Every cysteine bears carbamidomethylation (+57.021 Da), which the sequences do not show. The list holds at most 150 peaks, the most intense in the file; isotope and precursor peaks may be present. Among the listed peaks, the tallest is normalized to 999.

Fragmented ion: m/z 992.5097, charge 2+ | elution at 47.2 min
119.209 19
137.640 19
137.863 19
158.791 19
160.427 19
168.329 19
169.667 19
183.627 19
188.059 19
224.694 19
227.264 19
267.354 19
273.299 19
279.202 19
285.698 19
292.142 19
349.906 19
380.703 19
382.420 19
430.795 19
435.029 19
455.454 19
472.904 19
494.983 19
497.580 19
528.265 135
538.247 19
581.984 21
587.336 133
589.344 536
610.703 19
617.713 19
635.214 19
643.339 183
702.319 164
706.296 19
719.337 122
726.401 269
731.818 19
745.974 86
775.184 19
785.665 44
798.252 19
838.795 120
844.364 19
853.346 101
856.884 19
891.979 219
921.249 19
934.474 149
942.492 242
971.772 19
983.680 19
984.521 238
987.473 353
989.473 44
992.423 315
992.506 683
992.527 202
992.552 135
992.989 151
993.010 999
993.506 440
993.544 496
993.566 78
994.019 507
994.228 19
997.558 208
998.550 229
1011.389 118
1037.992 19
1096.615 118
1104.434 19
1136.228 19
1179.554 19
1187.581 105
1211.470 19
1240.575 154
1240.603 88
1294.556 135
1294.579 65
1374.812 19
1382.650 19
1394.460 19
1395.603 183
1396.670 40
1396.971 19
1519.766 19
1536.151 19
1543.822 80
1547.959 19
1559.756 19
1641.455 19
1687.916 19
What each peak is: 589.344 y5, 702.319 b6, 726.401 y6, 987.473 b9, 992.506 p++, 997.558 y9, 1096.615 y10, 1240.603 b12-H2O
ID: TTQLEEGEVGTLHPVFAR
Estimated confidence: good, 90%
Next best: none close
Chemical formula: C87H138N24O29
Precursor mass error: -0.7 ppm
Share of listed intensity explained: 25%
Bond coverage: 5 of 17
Source protein: KICSTOR complex protein SZT2 (SZT2, Q5T011)
Protein positions: 2507-2524
Protein's organism: Homo sapiens
Neutral mass: 1983.005 Da
Residues the ladder does not order: T1-E6, G7-E8, G10-L12, P14-R18

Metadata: Derived from Homo sapiens. Conditions of this sample: material: esophagogastric junction tissue. Protease: trypsin. Instrument | autoflex.